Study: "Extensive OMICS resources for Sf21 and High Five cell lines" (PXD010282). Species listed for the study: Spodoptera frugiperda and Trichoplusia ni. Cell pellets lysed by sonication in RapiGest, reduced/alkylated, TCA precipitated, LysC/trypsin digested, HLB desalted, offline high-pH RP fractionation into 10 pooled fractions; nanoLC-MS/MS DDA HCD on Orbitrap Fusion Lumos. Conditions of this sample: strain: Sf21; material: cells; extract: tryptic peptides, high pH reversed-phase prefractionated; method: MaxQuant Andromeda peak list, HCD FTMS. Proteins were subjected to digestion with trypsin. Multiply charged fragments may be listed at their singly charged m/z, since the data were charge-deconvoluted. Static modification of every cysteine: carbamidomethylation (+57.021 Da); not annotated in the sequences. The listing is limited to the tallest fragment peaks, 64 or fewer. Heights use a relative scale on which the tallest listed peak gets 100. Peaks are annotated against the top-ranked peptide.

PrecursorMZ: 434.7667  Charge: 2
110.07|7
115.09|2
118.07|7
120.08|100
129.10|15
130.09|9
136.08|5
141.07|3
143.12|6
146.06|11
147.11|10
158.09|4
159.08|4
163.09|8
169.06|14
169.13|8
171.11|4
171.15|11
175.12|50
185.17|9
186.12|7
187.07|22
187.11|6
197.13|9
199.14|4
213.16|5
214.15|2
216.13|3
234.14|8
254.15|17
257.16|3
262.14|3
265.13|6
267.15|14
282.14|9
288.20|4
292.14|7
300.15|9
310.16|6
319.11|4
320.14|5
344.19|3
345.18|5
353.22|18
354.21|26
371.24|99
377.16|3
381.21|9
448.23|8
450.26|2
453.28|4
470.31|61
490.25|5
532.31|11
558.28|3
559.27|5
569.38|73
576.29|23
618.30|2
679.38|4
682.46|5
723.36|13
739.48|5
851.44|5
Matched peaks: y_1 +R (175.12); y_3 +PV (371.24); y_4 +V (470.31); y_5 +V (569.38); y_6 +I (682.46); y_7 +G (739.48); b_2 +EG (187.07); b_3 +I (300.15); y_1-NH3 (158.09); y_2-NH3 (257.16); y_3-NH3 (354.21); y_4-NH3 (453.28); b_2-H2O (169.06); b_3-H2O (282.14); b_4-H2O (381.21); a_2 (159.08); int GI-CO (143.12); int VP-CO (169.13); int GI (171.11); int VV-CO (171.15); int IV-CO (185.17); int VP (197.13); int VV (199.14); int IV (213.16)
Best hit: EGIVVPVR - 0.99
Theoretical neutral mass: 867.5178 Da | Cleavages seen: 6 of 7 | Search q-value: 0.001 | Neutral mass: 867.519 Da